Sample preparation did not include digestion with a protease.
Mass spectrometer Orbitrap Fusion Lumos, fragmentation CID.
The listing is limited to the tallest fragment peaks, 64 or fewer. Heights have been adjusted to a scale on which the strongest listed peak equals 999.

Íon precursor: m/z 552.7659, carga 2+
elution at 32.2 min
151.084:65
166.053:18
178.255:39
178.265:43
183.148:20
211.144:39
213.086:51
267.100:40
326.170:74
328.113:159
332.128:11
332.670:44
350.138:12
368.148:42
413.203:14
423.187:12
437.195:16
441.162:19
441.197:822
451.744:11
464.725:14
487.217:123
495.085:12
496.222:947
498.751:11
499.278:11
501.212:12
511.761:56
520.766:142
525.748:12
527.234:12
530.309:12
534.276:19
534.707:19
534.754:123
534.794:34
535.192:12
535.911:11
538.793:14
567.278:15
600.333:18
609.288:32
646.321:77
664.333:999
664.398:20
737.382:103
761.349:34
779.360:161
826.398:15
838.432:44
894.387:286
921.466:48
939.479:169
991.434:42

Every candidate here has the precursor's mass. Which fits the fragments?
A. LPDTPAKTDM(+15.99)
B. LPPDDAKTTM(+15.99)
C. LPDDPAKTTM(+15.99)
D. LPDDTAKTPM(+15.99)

Candidate C: LPDDPAKTTM(+15.99). In terms of matched b and y ions, the counts are 8 for A, 12 for B, 17 for C and 11 for D.

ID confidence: 99%
Matched peaks: {"166.053": "y1", "183.148": "a2", "211.144": "b2", "213.086": "int PD", "267.100": "y2", "326.170": "b3", "328.113": "int PDD", "332.670": "y6^2", "350.138": "y3-H2O", "368.148": "y3", "413.203": "a4", "423.187": "b4-H2O", "441.197": "b4", "487.217": "y9-H2O^2", "496.222": "y9^2", "520.766": "precursor-CH4SO^2", "567.278": "y5", "600.333": "y6-CH4SO", "609.288": "b6", "646.321": "y6-H2O", "664.333": "y6", "737.382": "b7", "761.349": "y7-H2O", "779.360": "y7", "838.432": "b8", "894.387": "y8", "921.466": "b9-H2O", "939.479": "b9", "991.434": "y9"}